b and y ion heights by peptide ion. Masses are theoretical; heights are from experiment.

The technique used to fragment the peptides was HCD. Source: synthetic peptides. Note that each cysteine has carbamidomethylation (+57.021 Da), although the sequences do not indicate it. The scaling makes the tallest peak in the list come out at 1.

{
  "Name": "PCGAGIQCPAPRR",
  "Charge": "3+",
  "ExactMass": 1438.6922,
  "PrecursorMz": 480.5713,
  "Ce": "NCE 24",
  "mzs": [175.119, 258.091, 315.112, 386.149, 499.272, 527.782, 563.301, 591.812, 671.827, 684.313],
  "intensities": [0.07, 0.17, 0.03, 0.03, 0.03, 0.12, 0.08, 0.97, 1.00, 0.03],
  "assignment": ["y1", "b2", "b3", "b4", "y8(2+)", "y9(2+)", "y10(2+)", "y11(2+)", "y12(2+)", "b7"]
}

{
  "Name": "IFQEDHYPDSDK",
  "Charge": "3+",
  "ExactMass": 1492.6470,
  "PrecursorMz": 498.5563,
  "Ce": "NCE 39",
  "mzs": [147.113, 261.160, 262.140, 349.172, 389.218, 431.190, 464.199, 488.704, 553.225, 561.251, 690.789, 724.315, 861.374, 976.401, 1105.443],
  "intensities": [0.35, 0.06, 0.21, 0.54, 0.02, 0.05, 0.22, 0.03, 0.03, 1.00, 0.06, 0.29, 0.07, 0.06, 0.09],
  "assignment": ["y1", "b2", "y2", "y3", "b3", "y7(2+)", "y4", "y8(2+)", "y9(2+)", "y5", "y11(2+)", "y6", "y7", "y8", "y9"]
}

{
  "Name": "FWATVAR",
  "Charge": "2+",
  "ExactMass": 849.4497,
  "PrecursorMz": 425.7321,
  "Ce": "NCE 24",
  "mzs": [175.119, 246.156, 334.155, 345.224, 352.198, 405.192, 446.272, 517.309, 703.389],
  "intensities": [0.03, 0.02, 0.20, 0.03, 0.03, 0.02, 0.17, 1.00, 0.14],
  "assignment": ["y1", "y2", "b2", "y3", "y6(2+)", "b3", "y4", "y5", "y6"]
}

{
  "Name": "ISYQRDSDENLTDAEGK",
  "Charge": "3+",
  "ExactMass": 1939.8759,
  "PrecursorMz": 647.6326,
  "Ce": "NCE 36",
  "mzs": [147.113, 201.123, 204.134, 333.177, 404.214, 483.220, 519.241, 547.741, 604.763, 620.289, 725.326, 733.373, 763.373, 789.356, 847.416, 850.405, 870.887, 914.403, 965.432, 976.458, 1094.475, 1178.517, 1208.518],
  "intensities": [0.15, 0.31, 1.00, 0.34, 0.61, 0.02, 0.50, 0.02, 0.06, 0.92, 0.05, 0.24, 0.02, 0.05, 0.13, 0.05, 0.20, 0.40, 0.30, 0.06, 0.23, 0.01, 0.31],
  "assignment": ["y1", "b2", "y2", "y3", "y4", "b8(2+)", "y5", "b9(2+)", "b10(2+)", "y6", "y13(2+)", "y7", "b6", "y14(2+)", "y8", "b7", "y15(2+)", "y16(2+)", "b8", "y9", "b9", "y11", "b10"]
}

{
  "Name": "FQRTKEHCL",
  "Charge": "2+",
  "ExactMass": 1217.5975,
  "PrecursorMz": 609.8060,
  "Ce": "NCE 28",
  "mzs": [292.133, 429.191, 432.235, 464.243, 544.259, 661.378, 790.421, 927.480],
  "intensities": [0.49, 0.17, 0.14, 0.35, 1.00, 0.16, 0.26, 0.51],
  "assignment": ["y2", "y3", "b3", "b7(2+)", "b8(2+)", "b5", "b6", "b7"]
}